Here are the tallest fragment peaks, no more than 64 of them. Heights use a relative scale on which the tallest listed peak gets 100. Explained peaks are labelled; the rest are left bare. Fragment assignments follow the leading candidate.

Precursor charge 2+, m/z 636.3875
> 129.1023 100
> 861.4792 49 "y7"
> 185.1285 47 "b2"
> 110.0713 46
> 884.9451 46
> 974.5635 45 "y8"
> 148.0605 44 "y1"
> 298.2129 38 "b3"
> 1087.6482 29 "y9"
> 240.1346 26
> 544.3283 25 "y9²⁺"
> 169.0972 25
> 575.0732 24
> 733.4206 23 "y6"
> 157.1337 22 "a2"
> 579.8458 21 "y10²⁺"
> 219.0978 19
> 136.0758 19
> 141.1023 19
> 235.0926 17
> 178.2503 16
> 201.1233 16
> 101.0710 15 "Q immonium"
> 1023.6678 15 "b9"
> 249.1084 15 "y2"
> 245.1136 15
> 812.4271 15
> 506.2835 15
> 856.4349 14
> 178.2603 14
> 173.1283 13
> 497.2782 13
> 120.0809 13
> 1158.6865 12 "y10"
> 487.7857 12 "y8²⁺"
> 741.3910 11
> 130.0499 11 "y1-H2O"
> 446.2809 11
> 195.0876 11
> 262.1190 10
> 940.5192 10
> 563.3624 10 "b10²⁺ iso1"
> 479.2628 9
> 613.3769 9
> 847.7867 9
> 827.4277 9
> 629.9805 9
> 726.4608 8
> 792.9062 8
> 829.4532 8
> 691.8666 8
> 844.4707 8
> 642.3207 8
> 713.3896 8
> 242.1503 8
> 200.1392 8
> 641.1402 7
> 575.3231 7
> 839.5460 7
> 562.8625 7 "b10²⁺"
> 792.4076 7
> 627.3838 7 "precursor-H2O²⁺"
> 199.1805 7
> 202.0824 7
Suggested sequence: IALLQSRLKTE
Probability: 0.99
Alternatives: none in contention
PTMs: none | Formula: C56H102N16O17 | Matched intensity: 39% | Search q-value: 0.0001 | Organism: Homo sapiens | Neutral mass: 1270.760 Da

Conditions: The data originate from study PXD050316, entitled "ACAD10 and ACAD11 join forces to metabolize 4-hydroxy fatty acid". Source organism: Homo sapiens. Recorded for this sample: material: cell lysate affinity pull-down; extract: anti-HA pull-down. Proteins were subjected to digestion with Glu-C. Acquisition details: instrument Orbitrap Fusion Lumos, fragmentation HCD.